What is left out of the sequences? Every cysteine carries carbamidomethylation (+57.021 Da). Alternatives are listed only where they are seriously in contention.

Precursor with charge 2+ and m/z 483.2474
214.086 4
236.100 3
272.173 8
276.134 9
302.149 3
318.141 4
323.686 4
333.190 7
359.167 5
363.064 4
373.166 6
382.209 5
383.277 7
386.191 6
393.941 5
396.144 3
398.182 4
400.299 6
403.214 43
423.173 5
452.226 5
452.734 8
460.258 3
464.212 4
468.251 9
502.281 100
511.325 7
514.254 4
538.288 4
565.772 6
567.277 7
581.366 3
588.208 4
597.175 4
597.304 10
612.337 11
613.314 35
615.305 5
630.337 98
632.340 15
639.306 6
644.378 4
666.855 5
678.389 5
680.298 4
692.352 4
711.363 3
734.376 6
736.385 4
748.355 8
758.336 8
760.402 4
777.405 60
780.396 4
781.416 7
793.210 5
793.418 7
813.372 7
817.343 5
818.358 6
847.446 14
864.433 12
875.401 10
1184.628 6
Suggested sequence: TSFQVMPR
Chance of being right: 99%
Elemental formula: C42H68N12O12S
Calculated monoisotopic mass: 964.4800 Da
Matched intensity: 55%
Protein: SusC-like TonB-dependent receptor (Fjoh_2020, A5FIC3)
Species: Flavobacterium johnsoniae
Residues whose order the peaks leave open: P7-R8
Ions assigned:
y4: 502.281
y5: 630.337
y6: 777.405
y3: 403.214
y5-NH3: 613.314
y7: 864.433
int(FQ): 276.134
y2: 272.173
y3-NH3: 386.191
b3-H2O: 318.141
b4: 464.212

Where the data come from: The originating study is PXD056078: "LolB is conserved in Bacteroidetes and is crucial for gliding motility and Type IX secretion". Species of origin: Flavobacterium johnsoniae. The proteins had been digested by trypsin. The data come from timsTOF Pro.